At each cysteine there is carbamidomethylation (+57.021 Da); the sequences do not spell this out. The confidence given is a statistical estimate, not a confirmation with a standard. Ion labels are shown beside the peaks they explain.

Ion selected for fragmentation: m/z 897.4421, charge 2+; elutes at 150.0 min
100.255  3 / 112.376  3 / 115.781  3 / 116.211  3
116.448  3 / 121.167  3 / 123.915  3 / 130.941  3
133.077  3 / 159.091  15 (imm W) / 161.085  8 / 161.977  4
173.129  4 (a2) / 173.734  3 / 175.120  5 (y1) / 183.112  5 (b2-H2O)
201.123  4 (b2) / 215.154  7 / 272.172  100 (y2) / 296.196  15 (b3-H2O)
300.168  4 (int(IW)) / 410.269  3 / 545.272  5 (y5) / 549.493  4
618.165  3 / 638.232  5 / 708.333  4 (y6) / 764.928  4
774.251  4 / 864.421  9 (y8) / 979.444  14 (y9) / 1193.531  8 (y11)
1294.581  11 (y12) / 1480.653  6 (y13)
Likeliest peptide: VTIWTDVDGVYSADPR
Reliability: confident
Close rivals: none
Modifications: none | Molecular formula: C80H120N20O27 | Mass error: +3.6 ppm | Cleavages seen: 10 of 15 | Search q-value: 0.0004 | Protein: ACT domain-containing protein (LOC112277534, A0A2K1IDZ6) | Protein positions: 322-337 | Organism: Physcomitrium patens | Observed mass: 1792.870 Da | Residues whose order the peaks leave open: V1-T2, D6-V7, G9-V10, S12-D14

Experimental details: The sample is from Physcomitrium patens. Experimental condition: material: protonema; treatment: low light; mixed genotypes: wild type background (plastid roGFP2 sensor line) and gr1 knockout. Digestion enzyme: trypsin. Mass spectrometer: Q Exactive. Fragmentation method: HCD.